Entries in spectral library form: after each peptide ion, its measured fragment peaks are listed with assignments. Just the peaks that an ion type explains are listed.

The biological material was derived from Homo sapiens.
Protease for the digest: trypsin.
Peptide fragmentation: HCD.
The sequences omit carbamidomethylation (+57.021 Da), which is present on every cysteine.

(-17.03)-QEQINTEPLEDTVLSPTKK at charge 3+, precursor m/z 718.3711
183.149 = 8% = int(PL-CO)
211.144 = 8% = int(PL)
213.087 = 6% = a2
215.139 = 9% = int(LE-CO)
216.098 = 13% = int(NT)
228.135 = 6% = int(IN)
241.082 = 17% = b2
243.134 = 9% = int(LE)
258.108 = 10% = int(EQ)
340.186 = 13% = int(EPL)
341.146 = 6% = a3
351.130 = 7% = b3-H2O
369.140 = 100% = b3
371.193 = 5% = int(EQI)
454.230 = 11% = a4
473.308 = 10% = y4
482.225 = 8% = b4
560.342 = 12% = y5
664.378 = 55% = y12²⁺
673.421 = 13% = y6
728.903 = 9% = y13²⁺
779.422 = 19% = y14²⁺
827.436 = 10% = y15-H2O²⁺
827.935 = 24% = y15-NH3²⁺
836.443 = 44% = y15²⁺
884.478 = 8% = y16-NH3²⁺
892.985 = 9% = y16²⁺
988.574 = 7% = y9
1117.605 = 10% = y10
1327.747 = 32% = y12
Confidence: confident